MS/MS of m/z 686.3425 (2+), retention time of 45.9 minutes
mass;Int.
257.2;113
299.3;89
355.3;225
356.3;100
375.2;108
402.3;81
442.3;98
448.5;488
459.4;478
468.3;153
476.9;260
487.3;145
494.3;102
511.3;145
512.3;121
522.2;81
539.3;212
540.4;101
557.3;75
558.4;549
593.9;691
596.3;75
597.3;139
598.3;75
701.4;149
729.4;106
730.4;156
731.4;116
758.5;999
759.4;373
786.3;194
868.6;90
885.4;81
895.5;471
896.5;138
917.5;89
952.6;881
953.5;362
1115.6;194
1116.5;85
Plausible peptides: {"ANAYGHGDVQLAR": "99%"}
Modifications: none
Monoisotopic mass: 1370.6691 Da
Error: +1.0 ppm
Fragment matches:
b3	257.2
b4-H2O	402.3
y8++	448.5
y9++	476.9
y4	487.3
y10++	558.4
y11++	593.9
b6-H2O	596.3
b6-NH3	597.3
y6	701.4
y7	758.5
y7 M+1	759.4
b8	786.3
b9	885.4
y8	895.5
y8 M+1	896.5
y9	952.6
y9 M+1	953.5
y10	1115.6
y10 M+1	1116.5

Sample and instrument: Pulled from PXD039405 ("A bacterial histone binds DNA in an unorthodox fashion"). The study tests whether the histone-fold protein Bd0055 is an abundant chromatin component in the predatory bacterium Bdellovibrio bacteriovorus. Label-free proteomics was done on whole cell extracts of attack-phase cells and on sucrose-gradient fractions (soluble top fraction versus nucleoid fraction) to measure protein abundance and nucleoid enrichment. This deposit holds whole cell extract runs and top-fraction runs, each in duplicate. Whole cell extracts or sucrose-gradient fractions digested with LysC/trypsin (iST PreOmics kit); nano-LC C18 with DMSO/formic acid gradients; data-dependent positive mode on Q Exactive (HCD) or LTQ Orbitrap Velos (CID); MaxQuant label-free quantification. Sample details: organism: Bdellovibrio bacteriovorus; material: cells; extract: sucrose gradient top fraction (soluble cytosolic proteins); method: LTQ Orbitrap Velos, CID, 120 min stepped gradient. Protease used: trypsin. The technique used to fragment the peptides was CID. Fragment masses are of low resolution, good to about 0.5 m/z.